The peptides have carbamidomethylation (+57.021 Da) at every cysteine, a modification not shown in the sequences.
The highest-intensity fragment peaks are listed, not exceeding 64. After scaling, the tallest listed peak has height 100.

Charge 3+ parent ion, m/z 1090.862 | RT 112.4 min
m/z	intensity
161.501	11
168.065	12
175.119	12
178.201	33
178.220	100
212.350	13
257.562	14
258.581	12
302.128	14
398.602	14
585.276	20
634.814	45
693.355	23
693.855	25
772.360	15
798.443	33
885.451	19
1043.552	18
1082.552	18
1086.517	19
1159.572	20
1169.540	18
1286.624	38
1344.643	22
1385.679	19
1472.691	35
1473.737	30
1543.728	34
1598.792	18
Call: [+42.0106]-SAEREVTEAATVVAAAEAGAGEDASSPPAKTER
Match probability: 90%
Molecular formula: C134H220N40O55
Matched intensity: 56%
Bond coverage: 10 of 32
Source protein: Synaptic vesicle membrane protein VAT-1 homolog (VAT1, Q3I1S1)
Protein's organism: Macaca mulatta
Stretches of unproven order: S1-A10, T11-V12, G19-A20, G21-D23, A24-S26, P27-E32
Assigned peaks: y1 (175.119) | b11-H2O++ (585.276) | b12-H2O++ (634.814) | b13++ (693.355) | b13++ isotope (693.855) | y16++ (772.360) | y7 (798.443) | y10 (1043.552) | b10 (1086.517) | b11-H2O (1169.540) | b12 (1286.624) | y13 (1344.643) | b13 (1385.679) | y15 (1472.691) | y16 (1543.728) | b16 (1598.792)

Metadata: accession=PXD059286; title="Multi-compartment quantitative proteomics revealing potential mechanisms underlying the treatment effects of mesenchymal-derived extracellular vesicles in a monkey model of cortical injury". Taxon: Macaca mulatta. The sample: material: depleted plasma; health: cortical injury of primary motor cortex; time: 14 days after injury (before second infusion). Digestion protease: trypsin. Fragmentation: HCD; instrument: Orbitrap Fusion Lumos.